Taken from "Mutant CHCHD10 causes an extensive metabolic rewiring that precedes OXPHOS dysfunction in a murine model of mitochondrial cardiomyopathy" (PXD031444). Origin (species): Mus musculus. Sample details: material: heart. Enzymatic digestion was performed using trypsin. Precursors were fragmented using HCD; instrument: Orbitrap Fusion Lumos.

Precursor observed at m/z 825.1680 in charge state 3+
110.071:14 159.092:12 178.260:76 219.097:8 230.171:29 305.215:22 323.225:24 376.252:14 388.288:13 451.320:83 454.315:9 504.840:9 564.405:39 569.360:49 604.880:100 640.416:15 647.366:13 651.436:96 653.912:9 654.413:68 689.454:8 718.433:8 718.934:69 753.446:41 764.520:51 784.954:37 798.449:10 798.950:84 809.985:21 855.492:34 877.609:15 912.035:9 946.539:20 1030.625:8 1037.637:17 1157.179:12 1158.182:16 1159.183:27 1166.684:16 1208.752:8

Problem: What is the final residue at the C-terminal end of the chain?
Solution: Lysine, K.

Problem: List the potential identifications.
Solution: [+304.2071]-AK[+304.2071]VTEAVEC[+57.0215]LLSLK[+304.2071]
Probability correct: 99%
Other contenders: none found

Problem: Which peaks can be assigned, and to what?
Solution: intact tag (305.215), b1 (376.252), y1 (451.320), b3++ (454.315), b4++ (504.840), y2 (564.405), b5++ (569.360), b6++ (604.880), y3 (651.436), b7++ (654.413), b8++ (718.934), y4 (764.520), b9++ (798.950), b10++ (855.492), y5 (877.609), b11++ (912.035), b12-H2O++ (946.539), y6 (1037.637), y7 (1166.684), b6 (1208.752)

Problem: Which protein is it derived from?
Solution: Bifunctional glutamate/proline--tRNA ligase (Eprs1, Q8CGC7), residues 848 to 861.

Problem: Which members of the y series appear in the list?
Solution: y1, y2, y3, y4, y5, y6 and y7.

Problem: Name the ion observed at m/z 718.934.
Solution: Ion: b8++. m/z: 718.934. Corresponds to the first 8 residues (AKVTEAVE), charge 2+.

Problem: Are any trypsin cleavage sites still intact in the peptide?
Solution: The peptide has 1, after K2.